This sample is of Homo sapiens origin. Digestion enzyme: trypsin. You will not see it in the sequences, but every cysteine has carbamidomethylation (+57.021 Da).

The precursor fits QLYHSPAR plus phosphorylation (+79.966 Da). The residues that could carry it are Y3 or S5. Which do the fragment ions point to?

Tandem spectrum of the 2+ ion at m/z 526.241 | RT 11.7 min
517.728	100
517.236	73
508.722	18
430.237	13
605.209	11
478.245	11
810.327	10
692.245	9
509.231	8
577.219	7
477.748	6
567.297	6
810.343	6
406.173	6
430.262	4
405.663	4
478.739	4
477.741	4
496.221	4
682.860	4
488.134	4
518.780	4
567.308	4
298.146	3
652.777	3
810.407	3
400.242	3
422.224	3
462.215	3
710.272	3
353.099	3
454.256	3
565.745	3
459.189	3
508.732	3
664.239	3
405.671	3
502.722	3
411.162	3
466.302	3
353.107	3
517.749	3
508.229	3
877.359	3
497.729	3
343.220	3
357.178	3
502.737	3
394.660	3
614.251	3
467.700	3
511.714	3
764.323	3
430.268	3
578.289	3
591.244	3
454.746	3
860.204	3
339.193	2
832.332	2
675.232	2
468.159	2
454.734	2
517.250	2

Y3 carries the modification: QLY(+79.97)HSPAR. The ion evidence from y4 at 430.237 and y5 at 567.297 matches a modified Y3 and not a modification on S5.

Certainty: 99%
Explained peaks:
ion	m/z
b6-H2O(2+)	394.660
y6(2+)	405.671
y4	430.237
y7(2+)	462.215
b3-NH3	468.159
parent-H2O(2+)	517.236
parent-NH3(2+)	517.728
y5	567.297
b4-NH3	605.209
b5-NH3	692.245
y6	810.327
b7	877.359